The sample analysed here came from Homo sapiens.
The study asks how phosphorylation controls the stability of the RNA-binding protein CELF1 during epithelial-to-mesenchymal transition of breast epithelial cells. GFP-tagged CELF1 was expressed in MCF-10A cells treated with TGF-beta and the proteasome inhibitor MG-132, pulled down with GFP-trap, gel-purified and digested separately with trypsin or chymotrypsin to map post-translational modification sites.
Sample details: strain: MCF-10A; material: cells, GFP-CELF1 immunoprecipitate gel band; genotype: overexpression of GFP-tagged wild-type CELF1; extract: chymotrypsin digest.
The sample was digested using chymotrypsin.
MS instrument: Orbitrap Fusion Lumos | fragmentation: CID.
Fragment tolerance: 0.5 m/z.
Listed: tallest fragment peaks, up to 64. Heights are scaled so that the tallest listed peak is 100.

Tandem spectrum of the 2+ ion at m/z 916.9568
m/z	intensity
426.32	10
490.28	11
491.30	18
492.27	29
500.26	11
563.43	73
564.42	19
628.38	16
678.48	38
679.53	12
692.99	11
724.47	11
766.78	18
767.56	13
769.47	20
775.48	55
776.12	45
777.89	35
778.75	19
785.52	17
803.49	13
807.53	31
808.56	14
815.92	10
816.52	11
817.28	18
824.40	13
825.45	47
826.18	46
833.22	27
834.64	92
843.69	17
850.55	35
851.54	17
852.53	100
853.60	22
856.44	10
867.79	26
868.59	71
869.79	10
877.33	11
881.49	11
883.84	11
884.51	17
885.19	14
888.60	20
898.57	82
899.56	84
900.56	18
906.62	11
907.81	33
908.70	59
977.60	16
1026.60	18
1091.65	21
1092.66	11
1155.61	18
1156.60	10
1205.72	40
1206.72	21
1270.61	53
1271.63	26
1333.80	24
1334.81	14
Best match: PADSEKNNAVEDRKLF (99%)
PTMs: none
Elemental formula: C78H125N23O28
Theoretical neutral mass: 1831.9064 Da
Error: -4.0 ppm
Explained intensity: 47%
Backbone bonds with an ion: 12 of 15
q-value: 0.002
Source protein: CUGBP Elav-like family member 1 (CELF1, Q92879)
Organism: Homo sapiens
Precursor neutral mass: 1831.899 Da
Peptide ends: one end was not made by the enzyme
Ions assigned:
| m/z | ion |
|---|---|
| 834.64 | b15^2+ |
| 563.43 | y4 |
| 868.59 | y15^2+ |
| 775.48 | y13^2+ |
| 1270.61 | b12 |
| 1205.72 | y10 |
| 678.48 | y5 |
| 907.81 | precursor-H2O^2+ |
| 807.53 | y6 |
| 833.22 | y14^2+ |
| 1271.63 | b12 iso1 |
| 1333.80 | y11 |
| 1091.65 | y9 |
| 1206.72 | y10 iso1 |
| 888.60 | y7-H2O |
| 564.42 | y4 iso1 |
| 1155.61 | b11 |
| 1026.60 | b10 |
| 628.38 | b6 |
| 977.60 | y8 |
| 1334.81 | y11 iso1 |
| 808.56 | y6 iso1 |
| 679.53 | y5 iso1 |
| 906.62 | y7 |
| 724.47 | b7-H2O |
| 500.26 | b5 |
| 1092.66 | y9 iso1 |
| 1156.60 | b11 iso1 |
| 856.44 | b8 |